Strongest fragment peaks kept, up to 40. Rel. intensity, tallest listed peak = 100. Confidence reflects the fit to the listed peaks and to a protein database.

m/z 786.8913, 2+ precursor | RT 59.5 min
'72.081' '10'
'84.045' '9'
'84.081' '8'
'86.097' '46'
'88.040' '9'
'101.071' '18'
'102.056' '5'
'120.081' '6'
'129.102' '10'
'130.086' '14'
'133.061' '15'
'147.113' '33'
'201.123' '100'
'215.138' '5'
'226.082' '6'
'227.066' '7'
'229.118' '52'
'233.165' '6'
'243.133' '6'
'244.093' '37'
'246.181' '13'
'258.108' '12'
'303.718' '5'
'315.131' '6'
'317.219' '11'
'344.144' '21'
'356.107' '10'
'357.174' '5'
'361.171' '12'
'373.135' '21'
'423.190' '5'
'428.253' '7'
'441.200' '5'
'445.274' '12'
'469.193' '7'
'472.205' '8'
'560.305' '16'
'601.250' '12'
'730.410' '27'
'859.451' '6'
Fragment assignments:
- 147.113: y1
- 246.181: y2
- 317.219: y3
- 445.274: y4
- 560.305: y5
- 730.410: y7
- 859.451: y8
- 229.118: b2
- 344.144: b3
- 472.205: b4
- 601.250: b5
- 129.102: y1-H2O
- 130.086: y1-NH3
- 428.253: y4-NH3
- 88.040: a1
- 201.123: a2
- 215.138: internal EL-CO
- 243.133: internal EL
- 244.093: internal DQ
- 258.108: internal QE
- 315.131: internal DQA
- 357.174: internal LDQ
- 373.135: internal DQE
- 72.081: V immonium
- 84.045: E-H2O immonium
- 84.081: K-NH3 immonium
- 86.097: L/I immonium
- 101.071: Q immonium
- 102.056: E immonium
Best match: DLDQELEGLDQAVK
Posterior probability: 0.99
Formula: C66H109N17O27
Precursor mass error: +0.1 ppm
Bond coverage: 11 of 13
Taxon: Fructobacillus tropaeoli
Order taken from the database: D1-L2, G8-L9

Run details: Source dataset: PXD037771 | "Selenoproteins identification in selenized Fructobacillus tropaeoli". The specimen is from Fructobacillus tropaeoli. The sample: strain: CRL 2034; material: cell-free extract; medium: MRSf; time: 24 h growth; extract: size-exclusion chromatography selenium peak fraction, trypsin digest. The enzyme used for digestion was trypsin. Tandem mass spectra were obtained on Q Exactive HF by means of HCD fragmentation.